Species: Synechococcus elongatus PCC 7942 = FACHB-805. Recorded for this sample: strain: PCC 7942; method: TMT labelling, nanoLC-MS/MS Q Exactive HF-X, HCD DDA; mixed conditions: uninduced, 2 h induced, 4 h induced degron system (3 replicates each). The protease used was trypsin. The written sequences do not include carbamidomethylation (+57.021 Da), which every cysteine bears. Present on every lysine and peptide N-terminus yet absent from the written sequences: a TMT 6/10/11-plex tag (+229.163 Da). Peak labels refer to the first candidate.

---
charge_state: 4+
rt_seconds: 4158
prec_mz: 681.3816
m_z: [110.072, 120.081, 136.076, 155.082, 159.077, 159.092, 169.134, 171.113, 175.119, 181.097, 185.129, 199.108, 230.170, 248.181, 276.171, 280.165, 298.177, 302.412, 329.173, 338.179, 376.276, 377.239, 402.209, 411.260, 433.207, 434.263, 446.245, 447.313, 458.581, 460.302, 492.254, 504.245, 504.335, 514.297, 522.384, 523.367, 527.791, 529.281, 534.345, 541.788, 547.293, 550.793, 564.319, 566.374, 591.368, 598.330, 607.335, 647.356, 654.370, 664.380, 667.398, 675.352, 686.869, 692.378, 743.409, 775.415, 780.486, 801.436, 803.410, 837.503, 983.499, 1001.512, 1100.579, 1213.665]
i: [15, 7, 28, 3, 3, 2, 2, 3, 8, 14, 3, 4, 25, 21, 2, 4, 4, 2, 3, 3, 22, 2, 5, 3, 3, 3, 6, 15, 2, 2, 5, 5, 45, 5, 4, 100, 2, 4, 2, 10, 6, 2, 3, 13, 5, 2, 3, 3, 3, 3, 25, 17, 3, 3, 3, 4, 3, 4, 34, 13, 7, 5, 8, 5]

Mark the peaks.
376.276 y1 +K, 447.313 y2 +A, 504.335 y3 +G, 667.398 y4 +Y, 780.486 y5 +L, 837.503 y6 +G, 446.245 b2 +SE, 547.293 b3 +T, 675.352 b4 +Q, 803.410 b5 +Q, 1001.512 b7 +PT, 1100.579 b8 +V, 1213.665 b9 +I, 529.281 b3-H2O, 983.499 b7-H2O, 647.356 a4, 775.415 a5, 159.077 internal TG, 171.113 internal GL, 181.097 internal PT-H2O, 199.108 internal PT, 280.165 internal PTV-H2O, 298.177 internal PTV, 411.260 internal PTVI, 136.076 imm Y, 230.170 intact tag

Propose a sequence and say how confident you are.
SETQQPTVIITGASSGVGLYGAK (prob. 99%)

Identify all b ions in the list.
b2, b3, b4, b5, b7, b8 and b9.